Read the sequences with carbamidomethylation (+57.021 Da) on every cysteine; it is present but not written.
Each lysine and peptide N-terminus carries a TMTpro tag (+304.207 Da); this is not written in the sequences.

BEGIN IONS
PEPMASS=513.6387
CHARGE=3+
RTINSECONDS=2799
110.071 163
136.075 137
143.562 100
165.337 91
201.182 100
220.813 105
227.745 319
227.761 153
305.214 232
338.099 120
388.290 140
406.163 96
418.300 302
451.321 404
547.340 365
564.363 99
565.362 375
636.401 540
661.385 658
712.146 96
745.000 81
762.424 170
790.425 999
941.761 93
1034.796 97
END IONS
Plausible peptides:
1) LENEIANK (60%)
2) LENELANK (40%)
Mass alone cannot separate the I and L versions.
Measured neutral mass: 1537.894 Da
Peak labels under the best match: intact tag 305.214, b1 418.300, y1 451.321, b2 547.340, y2 565.362, y3 636.401, b3 661.385, b4 790.425

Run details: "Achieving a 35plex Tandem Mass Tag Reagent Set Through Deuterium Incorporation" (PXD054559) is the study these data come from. Organism: Homo sapiens. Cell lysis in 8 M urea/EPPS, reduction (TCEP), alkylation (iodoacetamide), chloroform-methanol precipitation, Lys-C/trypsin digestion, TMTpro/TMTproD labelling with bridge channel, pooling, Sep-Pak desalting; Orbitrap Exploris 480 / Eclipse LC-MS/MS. Experimental condition: material: cells. Digestion was done with trypsin. The spectra were recorded with HCD fragmentation.